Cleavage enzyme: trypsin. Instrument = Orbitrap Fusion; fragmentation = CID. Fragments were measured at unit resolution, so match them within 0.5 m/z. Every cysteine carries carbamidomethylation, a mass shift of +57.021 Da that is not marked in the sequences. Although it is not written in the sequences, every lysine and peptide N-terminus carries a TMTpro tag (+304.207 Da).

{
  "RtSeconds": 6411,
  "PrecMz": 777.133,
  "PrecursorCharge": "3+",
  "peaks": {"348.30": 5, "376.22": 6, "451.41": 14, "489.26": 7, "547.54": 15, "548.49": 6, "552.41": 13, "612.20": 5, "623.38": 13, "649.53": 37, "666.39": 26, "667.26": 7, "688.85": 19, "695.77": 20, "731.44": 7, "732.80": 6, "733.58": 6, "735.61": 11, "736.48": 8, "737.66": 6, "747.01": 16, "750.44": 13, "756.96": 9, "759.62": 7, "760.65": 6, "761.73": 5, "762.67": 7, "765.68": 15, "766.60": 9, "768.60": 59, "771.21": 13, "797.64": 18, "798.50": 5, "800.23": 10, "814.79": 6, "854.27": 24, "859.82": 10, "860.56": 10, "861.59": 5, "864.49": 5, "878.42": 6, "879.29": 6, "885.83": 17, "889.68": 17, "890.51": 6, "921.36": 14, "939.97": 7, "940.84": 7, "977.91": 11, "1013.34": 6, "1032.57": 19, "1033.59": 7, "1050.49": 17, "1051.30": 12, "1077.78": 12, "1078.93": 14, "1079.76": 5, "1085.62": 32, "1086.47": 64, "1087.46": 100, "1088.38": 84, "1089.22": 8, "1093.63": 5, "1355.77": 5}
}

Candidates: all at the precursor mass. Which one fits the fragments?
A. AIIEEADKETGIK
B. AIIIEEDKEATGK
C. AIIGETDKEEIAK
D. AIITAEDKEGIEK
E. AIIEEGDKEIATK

Chosen: E (AIIEEGDKEIATK). A count of matched b and y ions gives 11 for A, 10 for B, 9 for C, 9 for D and 20 for E.

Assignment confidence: very strong, 99%
Labelled peaks: a1 (348.30); b1 (376.22); y1 (451.41); b2 (489.26); y2 (552.41); y3 (623.38); y6(2+) (649.53); b4 (731.44); y8(2+) (735.61); prec-18(3+) (771.21); b9(2+) (797.64); y9(2+) (800.23); b10(2+) (854.27); b5 (860.56); b5 isotope (861.59); y10(2+) (864.49); b11(2+) (889.68); y11(2+) (921.36); b12(2+) (939.97); y12(2+) (977.91); b7 (1032.57); b7 isotope (1033.59)